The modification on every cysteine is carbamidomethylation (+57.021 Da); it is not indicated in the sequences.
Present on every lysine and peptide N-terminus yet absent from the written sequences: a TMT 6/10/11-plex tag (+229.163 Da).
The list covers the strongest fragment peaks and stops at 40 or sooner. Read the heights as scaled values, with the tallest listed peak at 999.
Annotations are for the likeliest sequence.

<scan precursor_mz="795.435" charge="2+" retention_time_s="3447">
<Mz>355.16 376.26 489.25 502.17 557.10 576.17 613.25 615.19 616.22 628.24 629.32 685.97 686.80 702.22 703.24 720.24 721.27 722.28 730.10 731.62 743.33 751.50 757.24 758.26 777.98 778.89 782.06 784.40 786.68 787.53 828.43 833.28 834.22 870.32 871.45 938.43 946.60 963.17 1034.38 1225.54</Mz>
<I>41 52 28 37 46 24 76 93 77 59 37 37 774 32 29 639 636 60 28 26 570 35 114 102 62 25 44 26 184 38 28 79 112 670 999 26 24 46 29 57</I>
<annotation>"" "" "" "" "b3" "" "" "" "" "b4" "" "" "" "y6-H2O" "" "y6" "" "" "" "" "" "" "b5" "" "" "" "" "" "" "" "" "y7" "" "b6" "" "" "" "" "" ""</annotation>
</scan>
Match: DVLAEIPEQFLS (prob. 70%)

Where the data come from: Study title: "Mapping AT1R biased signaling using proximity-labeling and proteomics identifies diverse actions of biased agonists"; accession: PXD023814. Taxon: Homo sapiens. The sample: material: cells (streptavidin-enriched proximity-labeled proteins); genotype: doxycycline-inducible AT1R-APEX overexpression; extract: biotin-streptavidin enrichment; method: TMT multiplexed labeling, Orbitrap. Digested with trypsin. Fragmented by CID. The fragment scans are low resolution (about ±0.5 m/z).